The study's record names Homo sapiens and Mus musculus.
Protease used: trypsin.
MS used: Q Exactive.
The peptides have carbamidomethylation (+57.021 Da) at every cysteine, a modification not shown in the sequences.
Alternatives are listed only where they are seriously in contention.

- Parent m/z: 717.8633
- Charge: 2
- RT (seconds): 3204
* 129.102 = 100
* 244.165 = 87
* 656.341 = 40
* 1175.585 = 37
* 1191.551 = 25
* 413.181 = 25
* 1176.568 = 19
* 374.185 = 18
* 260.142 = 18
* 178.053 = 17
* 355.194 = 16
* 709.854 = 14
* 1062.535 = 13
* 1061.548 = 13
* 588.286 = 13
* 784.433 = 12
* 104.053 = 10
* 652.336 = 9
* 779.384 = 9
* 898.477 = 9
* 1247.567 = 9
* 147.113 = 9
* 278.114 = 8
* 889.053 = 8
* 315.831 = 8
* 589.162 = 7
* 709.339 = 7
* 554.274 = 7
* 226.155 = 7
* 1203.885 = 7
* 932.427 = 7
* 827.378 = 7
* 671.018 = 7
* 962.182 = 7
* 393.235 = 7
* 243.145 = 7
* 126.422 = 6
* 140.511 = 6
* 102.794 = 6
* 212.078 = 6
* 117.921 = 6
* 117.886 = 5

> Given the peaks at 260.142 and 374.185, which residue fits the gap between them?
Subtraction gives 114.043, which matches the residue mass of asparagine (N) (114.043).

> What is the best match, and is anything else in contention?
  MKNYNKPWEPK [99%]

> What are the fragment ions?
129.102 (y1-18), 244.165 (y2), 656.341 (y5), 1175.585 (y9), 1191.551 (b9), 413.181 (int PWE), 374.185 (b3), 260.142 (b2), 355.194 (y3-18), 1061.548 (y8), 588.286 (y9^2+), 784.433 (y6), 104.053 (imm. M), 652.336 (y10^2+), 779.384 (b6), 898.477 (y7), 147.113 (y1), 278.114 (int NY), 709.339 (precursor-17^2+), 226.155 (y2-18), 243.145 (int KN)

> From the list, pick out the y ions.
y1, y2, y5, y6, y7, y8, y9 and y10.

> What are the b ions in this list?
b2, b3, b6 and b9.

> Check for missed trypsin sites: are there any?
missed=1; after K2.